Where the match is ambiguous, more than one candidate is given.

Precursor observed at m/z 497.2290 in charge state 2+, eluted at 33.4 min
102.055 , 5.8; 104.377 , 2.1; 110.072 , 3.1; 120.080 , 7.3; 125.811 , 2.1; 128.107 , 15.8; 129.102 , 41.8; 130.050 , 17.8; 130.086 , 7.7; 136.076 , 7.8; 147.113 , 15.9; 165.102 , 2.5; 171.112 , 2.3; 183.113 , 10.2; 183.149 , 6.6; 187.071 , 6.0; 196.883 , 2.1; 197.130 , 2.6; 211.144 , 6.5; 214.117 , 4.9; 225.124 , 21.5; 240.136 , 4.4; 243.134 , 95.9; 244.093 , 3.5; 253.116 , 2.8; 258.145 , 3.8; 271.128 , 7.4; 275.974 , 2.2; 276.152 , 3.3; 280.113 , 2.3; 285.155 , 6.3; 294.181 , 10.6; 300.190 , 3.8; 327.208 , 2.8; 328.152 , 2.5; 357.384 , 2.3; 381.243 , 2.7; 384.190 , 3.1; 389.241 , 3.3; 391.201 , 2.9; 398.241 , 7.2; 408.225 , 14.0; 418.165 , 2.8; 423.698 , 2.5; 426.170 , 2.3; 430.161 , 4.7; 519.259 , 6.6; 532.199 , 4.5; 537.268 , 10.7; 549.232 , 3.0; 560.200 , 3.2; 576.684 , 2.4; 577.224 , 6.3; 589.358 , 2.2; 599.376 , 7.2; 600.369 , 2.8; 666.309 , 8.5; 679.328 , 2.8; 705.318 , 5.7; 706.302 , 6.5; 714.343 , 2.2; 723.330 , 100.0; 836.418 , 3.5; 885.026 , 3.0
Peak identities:
* 147.113 = y1 +K
* 294.181 = y2 +F
* 408.225 = y3 +N
* 537.268 = y4 +E
* 666.309 = y5 +E
* 723.330 = y6 +G
* 836.418 = y7 +L
* 271.128 = b2 +(ac)-DL
* 328.152 = b3 +G
* 129.102 = y1-H2O
* 130.086 = y1-NH3
* 391.201 = y3-NH3
* 519.259 = y4-H2O
* 705.318 = y6-H2O
* 706.302 = y6-NH3
* 253.116 = b2-H2O
* 130.050 = a1
* 243.134 = a2
* 171.112 = int. LG
* 187.071 = int. GE
* 244.093 = int. EN
* 102.055 = immonium E
* 120.080 = immonium F
Possible peptides: {"(ac)-DLGEENFK": "confident, 99%"}
Elemental formula: C43H64N10O17; Calculated mass: 992.4451 Da; Bonds covered: 7 of 7; Protein: Albumin (ALB, P02768); Residues: 37-44; Species: Homo sapiens; Neutral mass: 992.443 Da

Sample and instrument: Species of origin: Homo sapiens. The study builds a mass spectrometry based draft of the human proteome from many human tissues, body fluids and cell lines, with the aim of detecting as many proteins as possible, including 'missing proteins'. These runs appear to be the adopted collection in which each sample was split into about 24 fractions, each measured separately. Digestion of the proteins employed trypsin. The method of fragmentation was HCD.